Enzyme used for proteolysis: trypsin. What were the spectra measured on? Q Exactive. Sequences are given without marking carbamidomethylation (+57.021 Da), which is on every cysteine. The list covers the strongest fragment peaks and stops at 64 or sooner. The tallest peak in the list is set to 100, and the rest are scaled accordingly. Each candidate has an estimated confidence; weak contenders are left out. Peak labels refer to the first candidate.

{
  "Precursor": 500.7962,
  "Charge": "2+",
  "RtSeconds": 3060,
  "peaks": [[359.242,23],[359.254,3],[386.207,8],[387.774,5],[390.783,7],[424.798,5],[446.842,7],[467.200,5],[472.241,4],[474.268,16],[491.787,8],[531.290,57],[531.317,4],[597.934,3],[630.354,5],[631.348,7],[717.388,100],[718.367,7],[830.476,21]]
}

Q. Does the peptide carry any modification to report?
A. Yes, specifically deamidation on N7.

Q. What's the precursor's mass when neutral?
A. Multiplying (m/z − 1.00728) by 2 gives a neutral mass of 999.578 Da.

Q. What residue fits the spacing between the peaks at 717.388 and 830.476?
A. The gap comes to 113.088. The residue that fits is leucine or isoleucine (L/I), residue mass 113.084.

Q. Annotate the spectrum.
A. 359.242 y3 +LRA | 474.268 y4 +N[Deamidated] | 531.290 y5 +G | 630.354 y6 +V | 717.388 y7 +S | 830.476 y8 +L | 491.787 p-H2O^2

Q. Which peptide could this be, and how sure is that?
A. GLLSVGN[Deamidated]LRA
Confidence: 99%
Runners-up: none found

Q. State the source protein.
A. NADH-ubiquinone oxidoreductase chain 5 (ND5, P08739), residues 537 to 546.

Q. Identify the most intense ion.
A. The peak at m/z 717.388 is y7: the last 7 residues (SVGNLRA), charge 1+.

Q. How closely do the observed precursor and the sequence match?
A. The computed m/z is 500.7929; the error is therefore +6.5 ppm.

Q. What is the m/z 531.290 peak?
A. For m/z 531.290, the assignment is y5: the last 5 residues (GNLRA), charge 1+.